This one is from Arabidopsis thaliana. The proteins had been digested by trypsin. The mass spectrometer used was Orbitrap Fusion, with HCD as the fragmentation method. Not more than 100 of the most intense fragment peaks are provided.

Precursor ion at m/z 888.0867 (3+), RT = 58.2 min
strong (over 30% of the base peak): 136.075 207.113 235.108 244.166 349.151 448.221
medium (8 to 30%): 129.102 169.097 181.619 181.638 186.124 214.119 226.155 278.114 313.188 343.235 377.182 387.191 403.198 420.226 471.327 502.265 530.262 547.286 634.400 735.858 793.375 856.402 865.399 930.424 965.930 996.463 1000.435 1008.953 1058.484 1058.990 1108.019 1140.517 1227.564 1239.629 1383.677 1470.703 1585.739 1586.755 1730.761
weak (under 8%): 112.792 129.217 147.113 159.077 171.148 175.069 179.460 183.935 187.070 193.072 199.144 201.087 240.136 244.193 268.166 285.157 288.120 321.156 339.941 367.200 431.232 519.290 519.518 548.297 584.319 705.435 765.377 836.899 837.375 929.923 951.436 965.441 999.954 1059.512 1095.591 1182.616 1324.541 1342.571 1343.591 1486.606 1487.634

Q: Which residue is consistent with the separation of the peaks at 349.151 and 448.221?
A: Gap: 99.070 | Match: valine (V) | Residue mass: 99.068

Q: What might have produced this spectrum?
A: AYNVVVSAEGSN[Deamidated]SGSGSSSSEAYKVPK
Confidence: 99%
Could also be: none in contention

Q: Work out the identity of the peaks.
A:
129.102 → y1-H2O+
136.075 → immonium Y
147.113 → y1+
159.077 → internal-SA
171.148 → internal-VV-CO
186.124 → internal-NV-CO
187.070 → internal-EG
199.144 → internal-VV
201.087 → internal-AE
207.113 → a2+
214.119 → internal-NV
226.155 → y2-H2O+
235.108 → b2+
244.166 → y2+
278.114 → internal-YN
288.120 → internal-SAE
313.188 → internal-NVV
321.156 → a3+
343.235 → y3+
349.151 → b3+
377.182 → internal-YNV
387.191 → internal-VSAE
420.226 → a4+
448.221 → b4+
471.327 → y4+
519.290 → a5+
530.262 → b5-NH3+
547.286 → b5+
548.297 → y10++
634.400 → y5+
705.435 → y6+
735.858 → y15++
793.375 → y16++
836.899 → y17++
856.402 → y18-H2O++
865.399 → y18++
929.923 → y19++
930.424 → y19++ 13C
965.441 → y20++
999.954 → y21-H2O++
1000.435 → y21-NH3++
1008.953 → y21++
1058.484 → y22++
1058.990 → y22++ 13C
1059.512 → b11-H2O+
1108.019 → y23++
1182.616 → y11+
1239.629 → y12+
1383.677 → y14+
1470.703 → y15+
1585.739 → y16+
1586.755 → y16+ 13C

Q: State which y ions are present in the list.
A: y1, y2, y3, y4, y5, y6, y10, y11, y12, y14, y15, y16, y17, y18, y19, y20, y21, y22 and y23.

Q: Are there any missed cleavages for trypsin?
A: 1, namely after K24.